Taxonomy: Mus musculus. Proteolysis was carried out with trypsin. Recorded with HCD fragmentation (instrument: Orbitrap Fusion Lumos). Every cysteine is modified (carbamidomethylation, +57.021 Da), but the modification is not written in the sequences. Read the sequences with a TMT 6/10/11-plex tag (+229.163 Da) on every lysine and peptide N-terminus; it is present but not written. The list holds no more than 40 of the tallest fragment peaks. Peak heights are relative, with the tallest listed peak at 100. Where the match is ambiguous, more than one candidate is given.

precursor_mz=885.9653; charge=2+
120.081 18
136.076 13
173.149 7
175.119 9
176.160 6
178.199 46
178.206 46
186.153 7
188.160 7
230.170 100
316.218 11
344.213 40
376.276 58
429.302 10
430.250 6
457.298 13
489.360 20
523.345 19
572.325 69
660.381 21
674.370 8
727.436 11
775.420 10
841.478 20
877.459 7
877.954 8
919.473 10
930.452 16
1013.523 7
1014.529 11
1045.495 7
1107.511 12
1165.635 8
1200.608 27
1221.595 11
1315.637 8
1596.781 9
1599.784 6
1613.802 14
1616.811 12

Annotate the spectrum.
| m/z | ion |
|---|---|
| 376.276 | y1 |
| 523.345 | y2 |
| 727.436 | y4 |
| 841.478 | y5 |
| 1013.523 | y7 |
| 344.213 | b1 |
| 457.298 | b2 |
| 572.325 | b3 |
| 930.452 | b6 |
| 316.218 | a1 |
| 429.302 | a2 |
| 877.459 | precursor-NH3++ |
| 120.081 | immonium F |
| 230.170 | tag ion |
| 877.954 | precursor-NH3++ iso1 |

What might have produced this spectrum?
NLDWGDNGFFK, probability 0.99